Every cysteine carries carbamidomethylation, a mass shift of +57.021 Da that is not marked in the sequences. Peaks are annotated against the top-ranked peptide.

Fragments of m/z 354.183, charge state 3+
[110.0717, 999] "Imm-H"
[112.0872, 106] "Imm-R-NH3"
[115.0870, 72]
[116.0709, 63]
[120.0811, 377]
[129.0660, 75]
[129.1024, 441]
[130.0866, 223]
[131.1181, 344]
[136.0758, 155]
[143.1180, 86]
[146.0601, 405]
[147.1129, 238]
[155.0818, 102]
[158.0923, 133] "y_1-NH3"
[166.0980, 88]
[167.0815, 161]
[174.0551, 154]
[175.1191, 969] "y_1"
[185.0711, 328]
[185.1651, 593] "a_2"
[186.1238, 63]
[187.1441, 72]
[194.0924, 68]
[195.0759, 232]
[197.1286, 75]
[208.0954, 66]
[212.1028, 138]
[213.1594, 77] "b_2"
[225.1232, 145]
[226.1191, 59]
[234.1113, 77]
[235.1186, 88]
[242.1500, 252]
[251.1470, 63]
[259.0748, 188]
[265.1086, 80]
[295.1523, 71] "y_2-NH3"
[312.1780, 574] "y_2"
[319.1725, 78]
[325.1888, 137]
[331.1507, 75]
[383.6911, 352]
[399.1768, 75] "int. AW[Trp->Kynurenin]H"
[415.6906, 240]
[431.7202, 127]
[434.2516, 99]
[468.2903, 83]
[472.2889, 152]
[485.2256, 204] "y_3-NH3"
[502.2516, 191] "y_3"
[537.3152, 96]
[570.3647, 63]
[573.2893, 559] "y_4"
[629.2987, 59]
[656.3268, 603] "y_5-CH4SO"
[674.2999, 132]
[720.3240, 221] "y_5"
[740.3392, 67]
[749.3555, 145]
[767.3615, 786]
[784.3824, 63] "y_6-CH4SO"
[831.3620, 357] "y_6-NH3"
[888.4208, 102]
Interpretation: VLQM[Oxidation]AW[Trp->Kynurenin]HR [good]
PTMs: oxidation on M4 and oxidation to kynurenine on W6 | Calculated mass: 1059.5284 Da | Explained intensity: 43% | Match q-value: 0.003

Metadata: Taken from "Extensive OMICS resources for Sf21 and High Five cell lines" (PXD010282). The study covers Spodoptera frugiperda and Trichoplusia ni. Recorded for this sample: strain: Sf21; material: cells; extract: tryptic peptides, high pH reversed-phase prefractionated; method: MaxQuant Andromeda peak list, HCD FTMS. For digestion, trypsin was used. Note that fragments of known charge are reported as if singly charged.